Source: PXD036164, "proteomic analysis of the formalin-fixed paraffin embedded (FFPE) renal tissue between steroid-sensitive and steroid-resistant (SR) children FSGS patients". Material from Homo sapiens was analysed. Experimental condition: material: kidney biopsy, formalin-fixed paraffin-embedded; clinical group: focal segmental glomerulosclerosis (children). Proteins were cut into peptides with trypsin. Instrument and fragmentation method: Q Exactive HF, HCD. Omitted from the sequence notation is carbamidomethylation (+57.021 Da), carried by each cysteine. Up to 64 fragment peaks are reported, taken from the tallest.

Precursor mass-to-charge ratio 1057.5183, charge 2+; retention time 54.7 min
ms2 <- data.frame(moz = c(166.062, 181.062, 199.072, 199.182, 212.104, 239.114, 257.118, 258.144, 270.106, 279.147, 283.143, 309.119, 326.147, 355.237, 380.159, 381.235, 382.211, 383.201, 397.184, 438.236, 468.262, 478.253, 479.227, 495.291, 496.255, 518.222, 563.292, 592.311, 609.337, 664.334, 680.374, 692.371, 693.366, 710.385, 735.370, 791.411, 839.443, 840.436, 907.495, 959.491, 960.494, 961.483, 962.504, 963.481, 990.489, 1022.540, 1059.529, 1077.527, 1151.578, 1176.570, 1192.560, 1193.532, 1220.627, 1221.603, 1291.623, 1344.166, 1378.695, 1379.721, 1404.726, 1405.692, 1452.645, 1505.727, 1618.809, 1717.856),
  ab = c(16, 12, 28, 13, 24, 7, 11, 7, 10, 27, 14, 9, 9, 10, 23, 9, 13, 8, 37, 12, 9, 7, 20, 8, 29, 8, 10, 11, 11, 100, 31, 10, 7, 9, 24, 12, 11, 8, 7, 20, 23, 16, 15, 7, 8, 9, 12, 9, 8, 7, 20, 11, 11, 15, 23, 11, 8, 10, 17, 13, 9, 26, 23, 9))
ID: [+27.9949]-HLLNGVEFADSFNFNPHK
Match probability: 40%
Close rivals: something else (confidence 60%)
Measured neutral mass: 2113.022 Da
Peak labels: 990.489 [y8+] | 1452.645 [y12+] | 166.062 [b1+] | 279.147 [b2+] | 563.292 [b5+] | 791.411 [b7+] | 496.255 [b9-H2O++]